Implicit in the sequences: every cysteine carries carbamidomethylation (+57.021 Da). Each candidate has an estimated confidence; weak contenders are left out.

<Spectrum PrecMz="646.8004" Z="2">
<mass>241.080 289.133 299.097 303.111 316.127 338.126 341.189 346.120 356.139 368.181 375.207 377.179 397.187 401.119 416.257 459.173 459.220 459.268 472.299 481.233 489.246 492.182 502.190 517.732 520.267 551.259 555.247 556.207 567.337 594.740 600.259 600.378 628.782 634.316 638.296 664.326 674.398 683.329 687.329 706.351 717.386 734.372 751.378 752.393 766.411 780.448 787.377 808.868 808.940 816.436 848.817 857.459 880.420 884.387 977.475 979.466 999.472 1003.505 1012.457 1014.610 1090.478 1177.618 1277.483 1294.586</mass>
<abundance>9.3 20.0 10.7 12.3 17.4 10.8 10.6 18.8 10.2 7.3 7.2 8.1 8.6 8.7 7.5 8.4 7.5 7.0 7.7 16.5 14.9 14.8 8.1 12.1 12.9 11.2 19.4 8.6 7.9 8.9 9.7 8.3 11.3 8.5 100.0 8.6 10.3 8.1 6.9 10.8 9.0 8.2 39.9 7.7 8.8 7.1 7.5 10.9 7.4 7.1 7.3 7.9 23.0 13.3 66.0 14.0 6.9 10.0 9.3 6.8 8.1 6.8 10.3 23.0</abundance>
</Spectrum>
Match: WEPELPSCFK (prob. 90%)
Modified residues: only the fixed ones
Mass error: -3.4 ppm
Share of listed intensity explained: 31%
Bond coverage: 4 of 9
Precursor neutral mass: 1291.586 Da
Stretches of unproven order: W1-E2, P6-K10
Annotation:
mz,ion
316.127,b2
489.246,y8²⁺
638.296,y5
751.378,y6
880.420,y7
977.475,y8

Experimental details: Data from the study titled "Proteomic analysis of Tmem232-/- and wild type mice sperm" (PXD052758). Sample species: Mus musculus. Recorded for this sample: material: sperm from caudal epididymis; time: 8 weeks old; multiplexed genotypes: Tmem232 knockout and wild type. Enzyme used for proteolysis: trypsin. The measurements were made on timsTOF Pro. Fragments with a clear isotope pattern were recalculated as singly charged ions.